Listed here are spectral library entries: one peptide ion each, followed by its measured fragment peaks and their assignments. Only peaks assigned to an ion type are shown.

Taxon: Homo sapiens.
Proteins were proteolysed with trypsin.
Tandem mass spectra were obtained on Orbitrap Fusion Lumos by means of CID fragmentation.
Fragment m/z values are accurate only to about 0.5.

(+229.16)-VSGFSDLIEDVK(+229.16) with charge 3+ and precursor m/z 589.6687
358.25 21 y1-H2O
376.31 999 y1
377.28 30 y1 13C
417.01 57 y5++
468.22 149 b7++
475.40 190 y2
476.38 14 y2 13C
524.93 606 b8++
602.51 51 b4-H2O
620.46 23 b4
646.99 135 b10++
696.52 597 b11++
701.48 30 y4-H2O
719.46 219 y4
720.38 21 y4 13C
822.51 50 b6
935.64 187 b7
936.57 26 b7 13C
1048.73 47 b8
1292.67 34 b10
Confidence in the match: 0.99

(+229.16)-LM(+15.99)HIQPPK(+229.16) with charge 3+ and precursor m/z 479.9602
237.27 85 y2++
285.76 459 y3++
370.78 191 b4++
376.29 157 y1
434.77 999 b5++
473.50 229 y2
474.31 70 y2 13C
490.36 45 b2
570.43 748 y3
571.35 58 y3 13C
627.41 253 b3
681.43 64 y4-NH3
698.58 92 y4
740.49 148 b4
741.39 25 b4 13C
868.58 153 b5
869.48 27 b5 13C
Confidence in the match: 0.99

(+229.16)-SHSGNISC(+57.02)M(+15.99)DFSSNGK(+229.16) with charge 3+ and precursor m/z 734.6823
356.84 74 b5++
376.36 61 y1
413.36 75 b6++
433.35 266 y2
454.35 79 b2
456.81 59 b7++
527.86 107 b8-H2O++
536.84 67 b8++
541.35 38 b3
547.43 303 y3
610.40 164 b9++
617.49 65 y4-NH3
634.45 475 y4
645.86 109 y9++
659.00 122 b10-H2O++
667.96 999 b10++
689.37 85 y10++
695.37 72 b5-NH3
703.45 54 y5-H2O
704.46 111 y5-NH3
712.45 103 b5
721.49 585 y5
741.42 120 b11++
775.96 327 b12-H2O++
784.95 375 b12++
797.48 33 a6
819.41 147 b13-H2O++
825.57 306 b6
828.47 109 b13++
868.52 238 y6
874.94 39 y14++
876.56 112 b14-H2O++
885.52 270 b14++
894.56 74 b7-H2O
912.57 116 b7
914.02 82 b15++
983.56 159 y7
1072.60 49 b8
1130.60 58 y8
1290.58 34 y9
1377.65 58 y10
Confidence in the match: 0.99